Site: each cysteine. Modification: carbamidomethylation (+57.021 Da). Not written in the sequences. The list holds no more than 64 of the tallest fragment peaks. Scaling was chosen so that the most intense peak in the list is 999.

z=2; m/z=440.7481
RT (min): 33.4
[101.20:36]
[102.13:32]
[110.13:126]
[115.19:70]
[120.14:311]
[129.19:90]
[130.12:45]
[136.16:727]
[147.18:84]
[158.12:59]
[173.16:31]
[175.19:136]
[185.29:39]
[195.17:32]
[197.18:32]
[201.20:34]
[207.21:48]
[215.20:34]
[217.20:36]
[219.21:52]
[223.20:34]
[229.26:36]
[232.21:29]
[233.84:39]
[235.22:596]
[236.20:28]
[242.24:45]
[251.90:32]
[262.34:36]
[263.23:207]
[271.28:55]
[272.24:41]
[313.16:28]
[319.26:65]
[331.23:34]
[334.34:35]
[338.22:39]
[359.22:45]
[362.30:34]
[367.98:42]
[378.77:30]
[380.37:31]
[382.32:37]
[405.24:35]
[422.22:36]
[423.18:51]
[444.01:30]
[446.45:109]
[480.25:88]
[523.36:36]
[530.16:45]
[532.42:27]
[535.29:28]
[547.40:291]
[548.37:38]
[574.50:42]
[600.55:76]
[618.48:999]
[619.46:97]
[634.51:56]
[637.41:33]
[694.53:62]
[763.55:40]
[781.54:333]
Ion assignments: Y immonium (136.16) | y_1-NH3 (158.12) | y_1 (175.19) | a_2 (235.22) | b_2 (263.23) | y_2-NH3 (271.28) | b_3 (334.34) | y_4 (446.45) | y_5 (547.40) | y_5 iso1 (548.37) | y_6 (618.48) | y_6 iso1 (619.46) | y_7-H2O (763.55) | y_7 (781.54)
Leading candidate: VYATSALR
P(correct): 0.99
Not ruled out: none close
Elemental formula: C39H65N11O12; Mass error: +0.3 ppm; Matched intensity: 60%; Protein match: Exopolyphosphatase (DR_A0185, Q9RYW9); Protein's organism: Deinococcus radiodurans; Precursor neutral mass: 879.482 Da; Residues whose order the peaks leave open: S5-L7

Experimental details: Protease: trypsin. Dissociation method: HCD. Low-resolution MS/MS; allow 0.5 m/z on fragment masses.